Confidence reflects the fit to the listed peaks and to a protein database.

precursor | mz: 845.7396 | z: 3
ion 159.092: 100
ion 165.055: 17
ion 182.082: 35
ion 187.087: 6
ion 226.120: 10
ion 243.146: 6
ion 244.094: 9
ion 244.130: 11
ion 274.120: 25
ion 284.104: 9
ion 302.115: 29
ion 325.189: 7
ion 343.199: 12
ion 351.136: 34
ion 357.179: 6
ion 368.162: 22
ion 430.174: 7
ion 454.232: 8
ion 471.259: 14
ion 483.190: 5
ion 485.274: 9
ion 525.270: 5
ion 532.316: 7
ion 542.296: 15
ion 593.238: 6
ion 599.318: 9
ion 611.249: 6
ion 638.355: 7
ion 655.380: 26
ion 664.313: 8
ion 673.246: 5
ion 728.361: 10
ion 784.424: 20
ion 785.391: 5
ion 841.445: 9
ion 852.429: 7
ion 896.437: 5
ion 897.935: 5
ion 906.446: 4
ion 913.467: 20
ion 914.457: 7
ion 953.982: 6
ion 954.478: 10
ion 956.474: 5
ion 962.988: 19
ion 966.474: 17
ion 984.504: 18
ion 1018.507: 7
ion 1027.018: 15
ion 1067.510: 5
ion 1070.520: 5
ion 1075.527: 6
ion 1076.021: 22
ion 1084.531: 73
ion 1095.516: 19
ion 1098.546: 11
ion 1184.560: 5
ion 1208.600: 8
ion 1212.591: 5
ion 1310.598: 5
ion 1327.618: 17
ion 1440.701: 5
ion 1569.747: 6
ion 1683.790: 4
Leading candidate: DKVQALEEANNDLENKIQDWY
Confidence in the match: confident, 99%
Modifications: none | Calculated mass: 2534.1925 Da | Backbone bonds with an ion: 19 of 20 | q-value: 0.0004 | Taxon: Homo sapiens | Observed mass: 2534.197 Da
Identified fragments: 159.092 = imm. W, 182.082 = y1, 226.120 = b2-H2O, 243.146 = internal-NK, 244.094 = internal-EN, 244.130 = b2, 274.120 = internal-DW-CO, 302.115 = internal-DW, 325.189 = b3-H2O, 343.199 = b3, 357.179 = internal-LEN, 368.162 = y2, 430.174 = internal-QDW, 454.232 = b4-NH3, 471.259 = b4, 483.190 = y3, 485.274 = internal-LENK, 525.270 = b5-NH3, 542.296 = b5, 593.238 = y4-H2O, 611.249 = y4, 638.355 = b6-NH3, 655.380 = b6, 664.313 = b12++, 784.424 = b7, 852.429 = y6, 896.437 = b8-NH3, 897.935 = b16-NH3++, 906.446 = b16++, 913.467 = b8, 953.982 = b17-H2O++, 954.478 = b17-NH3++, 962.988 = b17++, 966.474 = y7, 984.504 = b9, 1018.507 = b18-NH3++, 1027.018 = b18++, 1075.527 = b19-H2O++, 1076.021 = b19-NH3++, 1084.531 = b19++, 1095.516 = y8, 1098.546 = b10, 1208.600 = y9, 1212.591 = b11, 1310.598 = b12-NH3, 1327.618 = b12, 1440.701 = b13, 1569.747 = b14, 1683.790 = b15

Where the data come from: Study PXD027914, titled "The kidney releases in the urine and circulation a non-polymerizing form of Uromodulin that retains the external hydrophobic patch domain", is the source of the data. Species of origin: Homo sapiens. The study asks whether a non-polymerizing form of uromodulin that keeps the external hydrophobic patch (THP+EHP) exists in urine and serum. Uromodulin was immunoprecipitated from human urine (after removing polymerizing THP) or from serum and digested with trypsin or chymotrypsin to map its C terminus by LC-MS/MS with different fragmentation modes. Experimental condition: method: Orbitrap Fusion Lumos, chymotrypsin digest, EThcD. The digestion used chymotrypsin. MS/MS fragmentation: HCD.